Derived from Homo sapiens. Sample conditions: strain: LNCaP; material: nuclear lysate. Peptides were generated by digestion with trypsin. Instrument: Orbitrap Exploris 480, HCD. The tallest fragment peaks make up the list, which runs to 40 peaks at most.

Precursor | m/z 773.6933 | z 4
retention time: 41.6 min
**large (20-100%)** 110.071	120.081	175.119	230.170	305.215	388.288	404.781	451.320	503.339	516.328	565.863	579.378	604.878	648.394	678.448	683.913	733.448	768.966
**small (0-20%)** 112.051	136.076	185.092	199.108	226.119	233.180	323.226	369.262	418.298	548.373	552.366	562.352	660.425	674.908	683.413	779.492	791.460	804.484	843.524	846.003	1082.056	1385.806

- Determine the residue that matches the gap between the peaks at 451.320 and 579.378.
  Taking the difference yields 128.058, in agreement with glutamine (Q), residue mass 128.059.

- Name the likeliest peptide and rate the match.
  [+304.2071]-K[+304.2071]VASVDSAVAATTPTSM[+15.9949]ATVQK[+304.2071]
Confidence in the match: 0.99

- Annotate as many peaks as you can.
  451.320 -> y1 +K[+304.2071] | 579.378 -> y2 +Q | 678.448 -> y3 +V | 779.492 -> y4 +T | 369.262 -> b1 2+ +[+304.2071]-K[+304.2071] | 604.878 -> b6 2+ | 648.394 -> b7 2+ +S | 683.913 -> b8 2+ +A | 733.448 -> b9 2+ +V | 768.966 -> b10 2+ +A | 804.484 -> b11 2+ +A | 562.352 -> y2-NH3 | 674.908 -> b8-H2O 2+ | 846.003 -> b12-H2O 2+ | 199.108 -> internal-TP | 305.215 -> tag ion

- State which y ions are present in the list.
  y1, y2, y3 and y4.

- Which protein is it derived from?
  Protein CUSTOS (CUSTOS, Q96C57), residues 199 to 220.